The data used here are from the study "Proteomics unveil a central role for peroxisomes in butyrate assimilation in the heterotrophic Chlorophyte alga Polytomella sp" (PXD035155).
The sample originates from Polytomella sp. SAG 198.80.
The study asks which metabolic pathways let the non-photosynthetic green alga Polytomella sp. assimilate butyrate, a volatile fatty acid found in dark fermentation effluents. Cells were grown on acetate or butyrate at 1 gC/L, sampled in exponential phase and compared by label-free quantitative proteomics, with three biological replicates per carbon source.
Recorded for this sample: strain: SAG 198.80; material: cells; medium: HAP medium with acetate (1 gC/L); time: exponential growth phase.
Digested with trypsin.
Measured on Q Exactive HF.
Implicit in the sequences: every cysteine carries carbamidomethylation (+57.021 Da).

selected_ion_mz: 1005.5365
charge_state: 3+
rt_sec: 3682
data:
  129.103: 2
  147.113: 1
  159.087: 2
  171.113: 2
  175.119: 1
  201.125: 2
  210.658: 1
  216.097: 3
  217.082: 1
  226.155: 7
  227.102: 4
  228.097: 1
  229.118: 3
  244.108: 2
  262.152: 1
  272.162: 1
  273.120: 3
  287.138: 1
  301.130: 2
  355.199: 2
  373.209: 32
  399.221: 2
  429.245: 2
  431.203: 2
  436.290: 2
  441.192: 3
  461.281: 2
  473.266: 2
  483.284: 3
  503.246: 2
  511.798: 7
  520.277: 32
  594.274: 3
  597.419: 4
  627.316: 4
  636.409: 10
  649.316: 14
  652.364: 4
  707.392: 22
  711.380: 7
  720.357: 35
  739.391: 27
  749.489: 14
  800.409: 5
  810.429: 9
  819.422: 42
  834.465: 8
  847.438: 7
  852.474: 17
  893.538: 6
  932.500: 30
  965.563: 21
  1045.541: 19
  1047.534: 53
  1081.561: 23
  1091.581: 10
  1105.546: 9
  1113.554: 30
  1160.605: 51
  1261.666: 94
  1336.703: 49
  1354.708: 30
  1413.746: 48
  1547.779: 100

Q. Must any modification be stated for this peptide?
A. Negative.

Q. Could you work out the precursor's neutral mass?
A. Applying (m/z − 1.00728) × 3 yields 3013.588 Da.

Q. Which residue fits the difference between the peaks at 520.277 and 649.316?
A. Between the peaks lies a gap of 129.039, matching glutamate (E), for which the residue mass is 129.043.

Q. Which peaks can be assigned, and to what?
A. 147.113: y1 +K, 373.209: y3 +PE, 520.277: y4 +F, 649.316: y5 +E, 720.357: y6 +A, 819.422: y7 +V, 932.500: y8 +I, 1047.534: y9 +D, 1160.605: y10 +L, 1261.666: y11 +T, 1547.779: y14 +GTQ, 217.082: b2 +DT, 652.364: b6, 739.391: b7 +S, 852.474: b8 +I, 965.563: b9 +L, 483.284: b9²⁺, 511.798: b10²⁺ +G, 1354.708: b14, 129.103: y1-H2O, 355.199: y3-H2O, 503.246: y4-NH3, 834.465: b8-H2O, 1336.703: b14-H2O, 171.113: LG internal, 201.125: LS internal, 226.155: PK internal, 227.102: PE internal, 229.118: LD internal, 272.162: IGT internal, 399.221: DIVA internal, 436.290: PKPL internal, 636.409: PKPLSI internal

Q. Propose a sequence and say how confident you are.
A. {"DTPKPLSILGSTGSIGTQTLDIVAEFPEK": "99%"}

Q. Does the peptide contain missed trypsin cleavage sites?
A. Missed sites: 0.

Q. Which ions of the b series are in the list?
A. b2, b6, b7, b8, b9, b10 and b14.